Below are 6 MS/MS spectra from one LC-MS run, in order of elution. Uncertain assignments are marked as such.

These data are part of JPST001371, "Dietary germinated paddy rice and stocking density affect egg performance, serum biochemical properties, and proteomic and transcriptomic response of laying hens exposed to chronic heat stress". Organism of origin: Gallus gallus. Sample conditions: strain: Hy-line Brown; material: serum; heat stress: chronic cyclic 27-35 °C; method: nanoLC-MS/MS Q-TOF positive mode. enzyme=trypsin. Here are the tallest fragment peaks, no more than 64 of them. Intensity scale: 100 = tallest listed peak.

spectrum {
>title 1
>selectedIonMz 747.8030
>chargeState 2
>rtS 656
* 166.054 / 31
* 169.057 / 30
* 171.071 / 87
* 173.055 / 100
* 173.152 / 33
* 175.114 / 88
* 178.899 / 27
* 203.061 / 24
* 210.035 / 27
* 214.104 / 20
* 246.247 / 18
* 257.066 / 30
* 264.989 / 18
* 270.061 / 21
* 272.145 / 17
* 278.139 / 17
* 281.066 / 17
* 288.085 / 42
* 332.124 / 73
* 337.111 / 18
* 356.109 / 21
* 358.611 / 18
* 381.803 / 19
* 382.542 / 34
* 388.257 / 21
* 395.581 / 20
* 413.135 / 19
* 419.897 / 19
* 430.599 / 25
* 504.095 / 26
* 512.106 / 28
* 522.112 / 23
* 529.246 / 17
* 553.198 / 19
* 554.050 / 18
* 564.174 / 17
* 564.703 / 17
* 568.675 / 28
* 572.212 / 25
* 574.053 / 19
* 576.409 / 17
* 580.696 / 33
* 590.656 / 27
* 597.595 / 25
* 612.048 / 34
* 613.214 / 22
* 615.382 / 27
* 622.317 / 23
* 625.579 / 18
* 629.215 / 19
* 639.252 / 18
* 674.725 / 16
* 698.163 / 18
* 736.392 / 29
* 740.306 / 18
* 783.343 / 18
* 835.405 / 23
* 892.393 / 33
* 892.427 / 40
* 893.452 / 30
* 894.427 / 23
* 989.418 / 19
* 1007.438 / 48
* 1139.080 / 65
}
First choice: GDDAEDGGGSTALC[+71.0371]R
Confidence: 0.90
Taxon: Gallus gallus
Fragment matches:
173.055  b2
175.114  y1
288.085  b3
835.405  y8
892.427  y9
989.418  y10-H2O
1007.438  y10

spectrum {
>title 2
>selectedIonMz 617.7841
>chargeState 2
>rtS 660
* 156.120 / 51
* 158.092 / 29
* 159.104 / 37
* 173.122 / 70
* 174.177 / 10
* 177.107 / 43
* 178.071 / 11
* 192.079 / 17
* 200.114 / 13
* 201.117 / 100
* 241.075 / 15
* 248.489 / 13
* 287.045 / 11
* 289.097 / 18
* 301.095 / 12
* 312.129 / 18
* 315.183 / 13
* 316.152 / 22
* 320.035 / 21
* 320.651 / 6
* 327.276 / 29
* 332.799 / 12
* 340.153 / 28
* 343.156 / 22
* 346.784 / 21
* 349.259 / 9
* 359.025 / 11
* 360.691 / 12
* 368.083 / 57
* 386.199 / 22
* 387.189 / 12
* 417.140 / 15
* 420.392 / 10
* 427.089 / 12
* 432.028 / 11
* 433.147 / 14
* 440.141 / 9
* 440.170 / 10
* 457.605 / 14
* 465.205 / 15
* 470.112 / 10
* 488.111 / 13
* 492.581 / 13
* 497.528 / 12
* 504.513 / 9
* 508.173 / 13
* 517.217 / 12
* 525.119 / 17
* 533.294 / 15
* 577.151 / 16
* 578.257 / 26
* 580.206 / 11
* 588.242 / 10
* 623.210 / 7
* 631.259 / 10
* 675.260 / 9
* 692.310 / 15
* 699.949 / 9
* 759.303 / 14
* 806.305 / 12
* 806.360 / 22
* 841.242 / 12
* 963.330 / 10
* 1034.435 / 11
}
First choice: TVDLNNC[+71.0371]QEK
Confidence: 0.90
Fragment matches:
173.122  a2
201.117  b2
316.152  b3
343.156  internal DLN
386.199  y3-H2O
387.189  y3-NH3
578.257  y4
675.260  y5-NH3
692.310  y5
806.360  y6
1034.435  y8

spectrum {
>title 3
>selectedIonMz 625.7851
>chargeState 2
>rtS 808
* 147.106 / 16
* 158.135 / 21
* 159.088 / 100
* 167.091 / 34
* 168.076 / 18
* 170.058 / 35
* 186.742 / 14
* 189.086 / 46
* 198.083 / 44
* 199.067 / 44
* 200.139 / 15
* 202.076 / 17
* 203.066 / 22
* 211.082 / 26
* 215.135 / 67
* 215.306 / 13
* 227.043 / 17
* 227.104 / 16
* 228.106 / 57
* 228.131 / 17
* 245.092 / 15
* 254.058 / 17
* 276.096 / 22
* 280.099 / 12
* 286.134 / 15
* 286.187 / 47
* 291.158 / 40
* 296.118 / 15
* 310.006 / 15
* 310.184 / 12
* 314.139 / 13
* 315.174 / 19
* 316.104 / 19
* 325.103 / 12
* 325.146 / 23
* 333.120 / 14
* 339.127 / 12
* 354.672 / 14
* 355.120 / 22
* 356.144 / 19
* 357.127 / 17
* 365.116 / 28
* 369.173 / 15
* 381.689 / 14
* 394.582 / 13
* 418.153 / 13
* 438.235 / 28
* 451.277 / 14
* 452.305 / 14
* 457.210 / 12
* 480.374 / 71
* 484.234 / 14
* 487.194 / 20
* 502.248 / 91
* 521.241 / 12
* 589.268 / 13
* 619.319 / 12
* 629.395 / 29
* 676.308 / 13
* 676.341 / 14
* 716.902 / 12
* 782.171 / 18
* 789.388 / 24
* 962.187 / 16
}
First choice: WC[+71.0371]TISSPEEK
Confidence: 0.90
Fragment matches:
159.088  a1
286.134  y5-H2O²⁺
484.234  y4-H2O
502.248  y4
589.268  y5
676.308  y6
789.388  y7

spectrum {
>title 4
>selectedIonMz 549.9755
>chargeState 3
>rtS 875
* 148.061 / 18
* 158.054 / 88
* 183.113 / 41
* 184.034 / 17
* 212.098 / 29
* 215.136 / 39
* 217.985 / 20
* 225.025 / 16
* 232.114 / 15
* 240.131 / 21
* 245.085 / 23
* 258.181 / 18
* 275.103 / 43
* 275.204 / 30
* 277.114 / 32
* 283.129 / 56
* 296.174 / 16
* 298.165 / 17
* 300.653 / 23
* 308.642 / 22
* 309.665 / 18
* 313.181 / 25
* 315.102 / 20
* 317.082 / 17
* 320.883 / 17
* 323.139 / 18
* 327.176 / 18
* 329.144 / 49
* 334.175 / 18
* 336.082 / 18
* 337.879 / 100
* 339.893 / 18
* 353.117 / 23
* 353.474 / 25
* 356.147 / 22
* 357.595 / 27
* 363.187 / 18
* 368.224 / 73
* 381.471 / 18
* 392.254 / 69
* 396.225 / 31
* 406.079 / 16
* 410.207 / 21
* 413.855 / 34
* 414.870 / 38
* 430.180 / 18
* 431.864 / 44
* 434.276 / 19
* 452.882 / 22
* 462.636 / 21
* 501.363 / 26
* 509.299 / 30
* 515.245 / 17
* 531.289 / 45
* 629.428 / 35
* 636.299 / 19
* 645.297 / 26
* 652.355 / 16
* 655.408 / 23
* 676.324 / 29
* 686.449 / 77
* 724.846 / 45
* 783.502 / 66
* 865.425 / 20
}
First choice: KSFVC[+71.0371]SAAPGGALLKK
Confidence: 0.90
Fragment matches:
258.181  y2-NH3
275.204  y2
392.254  y8²⁺
501.363  y4
629.428  y6
636.299  b5
686.449  y7
783.502  y8
865.425  b8

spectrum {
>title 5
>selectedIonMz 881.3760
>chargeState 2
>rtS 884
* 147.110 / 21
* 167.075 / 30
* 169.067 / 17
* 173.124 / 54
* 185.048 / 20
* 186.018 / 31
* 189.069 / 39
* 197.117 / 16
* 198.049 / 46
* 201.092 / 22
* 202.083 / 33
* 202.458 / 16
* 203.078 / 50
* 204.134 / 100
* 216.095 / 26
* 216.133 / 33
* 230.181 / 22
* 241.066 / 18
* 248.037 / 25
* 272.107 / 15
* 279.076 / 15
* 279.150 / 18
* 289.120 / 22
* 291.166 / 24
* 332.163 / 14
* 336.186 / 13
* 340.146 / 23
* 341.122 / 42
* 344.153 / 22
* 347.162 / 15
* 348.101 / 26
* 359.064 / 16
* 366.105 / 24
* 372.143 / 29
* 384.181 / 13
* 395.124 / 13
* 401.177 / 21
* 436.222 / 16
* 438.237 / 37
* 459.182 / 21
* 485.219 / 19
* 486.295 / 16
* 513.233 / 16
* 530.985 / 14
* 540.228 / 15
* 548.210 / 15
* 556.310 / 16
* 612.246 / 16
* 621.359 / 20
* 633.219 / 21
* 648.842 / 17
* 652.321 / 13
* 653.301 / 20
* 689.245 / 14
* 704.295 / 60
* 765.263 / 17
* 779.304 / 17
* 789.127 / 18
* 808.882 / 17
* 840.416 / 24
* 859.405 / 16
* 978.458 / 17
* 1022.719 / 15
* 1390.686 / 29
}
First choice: M[+15.9949]MSNLC[+71.0371]SQQDVFSGK
Confidence: 0.60
Other candidates: MM[+15.9949]SNLC[+71.0371]SQQDVFSGK 0.30
The peaks do not settle the modification site.
Taxon: Gallus gallus
Fragment matches (top candidate):
147.110  y1
204.134  y2
279.076  b2
291.166  y3
348.101  b3-H2O
366.105  b3
438.237  y4
652.321  y6
978.458  y9-NH3

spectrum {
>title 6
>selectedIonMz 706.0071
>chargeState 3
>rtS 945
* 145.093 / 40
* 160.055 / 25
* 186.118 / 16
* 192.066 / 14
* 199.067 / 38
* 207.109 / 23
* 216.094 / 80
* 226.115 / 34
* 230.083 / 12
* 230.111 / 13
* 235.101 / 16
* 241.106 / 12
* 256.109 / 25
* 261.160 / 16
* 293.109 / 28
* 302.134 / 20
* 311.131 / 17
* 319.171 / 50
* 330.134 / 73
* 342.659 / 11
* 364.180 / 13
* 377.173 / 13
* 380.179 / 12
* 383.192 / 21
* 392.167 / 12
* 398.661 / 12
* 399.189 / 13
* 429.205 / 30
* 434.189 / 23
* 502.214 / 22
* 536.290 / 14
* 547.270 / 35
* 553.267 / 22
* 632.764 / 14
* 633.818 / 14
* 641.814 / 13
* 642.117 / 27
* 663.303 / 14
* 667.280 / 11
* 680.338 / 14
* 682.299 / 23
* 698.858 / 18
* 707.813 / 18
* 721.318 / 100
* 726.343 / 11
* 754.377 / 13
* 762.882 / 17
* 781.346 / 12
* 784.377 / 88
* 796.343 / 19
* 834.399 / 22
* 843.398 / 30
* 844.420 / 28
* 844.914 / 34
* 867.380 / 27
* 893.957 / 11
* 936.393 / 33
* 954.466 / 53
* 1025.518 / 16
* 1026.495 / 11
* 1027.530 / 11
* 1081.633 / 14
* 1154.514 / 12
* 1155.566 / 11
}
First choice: SQNVYELQEAGIGGIC[+71.0371]HAR
Confidence: 0.90
Fragment matches:
199.067  b2-NH3
216.094  b2
302.134  a3
330.134  b3
364.180  y6²⁺
377.173  internal NVY
429.205  b4
641.814  y12²⁺
721.318  b6
754.377  y14-NH3²⁺
762.882  y14²⁺
784.377  y7
834.399  b7
844.420  y15²⁺
844.914  y15²⁺ 13C
893.957  y16²⁺
954.466  y9
1025.518  y10